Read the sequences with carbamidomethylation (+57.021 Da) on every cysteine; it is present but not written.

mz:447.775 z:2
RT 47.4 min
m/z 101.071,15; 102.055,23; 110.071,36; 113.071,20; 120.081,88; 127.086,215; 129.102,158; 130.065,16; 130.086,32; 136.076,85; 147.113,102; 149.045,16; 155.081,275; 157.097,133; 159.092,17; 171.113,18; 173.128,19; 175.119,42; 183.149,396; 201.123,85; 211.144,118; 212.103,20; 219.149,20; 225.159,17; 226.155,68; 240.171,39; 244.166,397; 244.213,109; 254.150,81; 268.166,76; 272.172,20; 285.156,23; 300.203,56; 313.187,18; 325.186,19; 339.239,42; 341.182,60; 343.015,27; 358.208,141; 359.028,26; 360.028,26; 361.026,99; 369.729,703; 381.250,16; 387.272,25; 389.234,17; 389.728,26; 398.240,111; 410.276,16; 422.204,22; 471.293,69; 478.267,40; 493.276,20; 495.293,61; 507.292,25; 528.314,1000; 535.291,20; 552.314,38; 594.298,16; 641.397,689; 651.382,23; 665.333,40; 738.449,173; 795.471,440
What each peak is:
147.113	y(1)
244.166	y(2)
358.208	y(3)
471.293	y(4)
528.314	y(5)
641.397	y(6)
738.449	y(7)
369.729	y(7)++
795.471	y(8)
398.240	y(8)++
157.097	b(2)
254.150	b(3)
651.382	b(7)
130.086	y(1)-NH3
341.182	y(3)-NH3
389.728	y(8)-NH3++
129.102	a(2)
226.155	a(3)
127.086	internal GP-CO
155.081	internal GP
171.113	internal LG
183.149	internal PL-CO
211.144	internal PL
212.103	internal NP
268.166	internal GPL
285.156	internal GLN
325.186	internal LNP
381.250	internal PLGL
495.293	internal PLGLN
Best hit: VGPLGLNPK
Confidence: confident
Next best: none
PTMs: none | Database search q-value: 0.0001 | Protein's organism: Entamoeba histolytica | Measured neutral mass: 893.535 Da | Stretches of unproven order: none

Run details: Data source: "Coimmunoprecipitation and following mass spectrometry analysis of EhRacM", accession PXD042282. The sample was taken from Entamoeba histolytica HM-1:IMSS. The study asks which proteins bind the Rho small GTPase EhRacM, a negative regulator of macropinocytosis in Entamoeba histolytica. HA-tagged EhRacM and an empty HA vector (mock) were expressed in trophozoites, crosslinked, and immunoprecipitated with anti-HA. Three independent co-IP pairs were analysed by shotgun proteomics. Digestion was done with trypsin. MS used: Orbitrap Fusion Lumos.